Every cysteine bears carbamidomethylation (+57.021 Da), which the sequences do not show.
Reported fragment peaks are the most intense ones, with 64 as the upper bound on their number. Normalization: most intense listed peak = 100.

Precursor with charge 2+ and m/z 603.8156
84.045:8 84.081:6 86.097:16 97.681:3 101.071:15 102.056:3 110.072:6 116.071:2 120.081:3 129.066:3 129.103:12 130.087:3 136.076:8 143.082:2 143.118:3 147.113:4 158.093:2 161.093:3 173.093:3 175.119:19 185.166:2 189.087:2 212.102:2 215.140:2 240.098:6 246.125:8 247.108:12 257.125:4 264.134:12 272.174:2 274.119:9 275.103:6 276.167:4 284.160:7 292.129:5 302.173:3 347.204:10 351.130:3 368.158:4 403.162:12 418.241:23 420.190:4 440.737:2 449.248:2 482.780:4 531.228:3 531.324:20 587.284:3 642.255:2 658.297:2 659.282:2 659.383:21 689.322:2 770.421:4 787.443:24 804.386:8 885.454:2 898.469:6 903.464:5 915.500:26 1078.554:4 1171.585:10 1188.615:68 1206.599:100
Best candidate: QYQQQLAATR, probability 0.99
Modified residues: none; Chemical formula: C51H83N17O17; Intensity explained: 47%; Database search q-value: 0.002; Protein: Nuclease SbcCD subunit C (sbcC, A0A7H8UK62); Measured neutral mass: 1205.617 Da; Order taken from the database: none
Ions assigned: y_1 175.12; y_2 276.17; y_3 347.20; y_4 418.24; y_5 531.32; y_6 659.38; y_7 787.44; y_8 915.50; y_9 1078.55; b_2 292.13; b_3 420.19; y_1-NH3 158.09; y_7-NH3 770.42; y_8-NH3 898.47; y_8-H2O++ 449.25; b_2-H2O 274.12; b_2-NH3 275.10; b_3-NH3 403.16; b_5-H2O 658.30; b_5-NH3 659.28; a_1 101.07; a_2 264.13; internal-AA 143.08; internal-AT 173.09; internal-QQ 257.13; Imm-Q-NH3 84.05; Imm-L/I 86.10; Imm-Y 136.08

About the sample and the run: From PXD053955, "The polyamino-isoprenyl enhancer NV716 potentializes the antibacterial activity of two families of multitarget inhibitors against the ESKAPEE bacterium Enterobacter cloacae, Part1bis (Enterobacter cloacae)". The sample comes from Enterobacter cloacae. Conditions of this sample: strain: ATCC 23355; material: cell lysate; extract: streptavidin enrichment of click-labelled proteins. The protease used was trypsin. Run on Q Exactive Plus. Fragment m/z values are singly charged equivalents where a charge could be assigned, and as recorded otherwise.